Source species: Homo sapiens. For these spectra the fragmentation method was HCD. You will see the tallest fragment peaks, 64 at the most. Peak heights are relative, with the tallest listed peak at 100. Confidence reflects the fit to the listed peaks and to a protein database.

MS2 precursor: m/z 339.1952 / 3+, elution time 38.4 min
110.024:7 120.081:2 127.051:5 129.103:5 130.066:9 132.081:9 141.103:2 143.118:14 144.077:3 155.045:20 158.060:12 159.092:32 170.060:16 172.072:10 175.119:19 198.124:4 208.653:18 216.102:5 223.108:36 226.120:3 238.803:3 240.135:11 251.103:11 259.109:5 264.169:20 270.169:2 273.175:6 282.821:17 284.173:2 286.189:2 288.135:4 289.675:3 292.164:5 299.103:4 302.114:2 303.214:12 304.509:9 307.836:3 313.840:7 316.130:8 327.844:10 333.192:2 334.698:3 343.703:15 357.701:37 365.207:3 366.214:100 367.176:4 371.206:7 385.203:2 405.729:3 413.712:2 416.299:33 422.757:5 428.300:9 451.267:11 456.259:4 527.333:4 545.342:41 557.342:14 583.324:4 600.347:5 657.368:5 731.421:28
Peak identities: y1 +R at 175.119, y2 +K at 303.214, y3 +L at 416.299, y3²⁺ at 208.653, y4 +E at 545.342, y4²⁺ at 273.175, y5 +W at 731.421, y5²⁺ at 366.214, y6²⁺ +I at 422.757, y7²⁺ +G at 451.267, b2 +NG at 172.072, y2-NH3 at 286.189, y4-H2O at 527.333, y4-H2O²⁺ at 264.169, y5-NH3²⁺ at 357.701, b2-NH3 at 155.045, a2 at 144.077, precursor-H2O³⁺ at 333.192, int. WE-CO at 288.135, int. WE at 316.130, imm. W at 159.092
Suggested sequence: NGIWELKR [0.99]
PTMs: none
Molecular formula: C46H74N14O12
Monoisotopic mass: 1014.5611 Da
Source protein: Cytoplasmic tyrosine-protein kinase BMX (BMX, P51813)
Species: Homo sapiens
Measured neutral mass: 1014.564 Da
Order taken from the database: none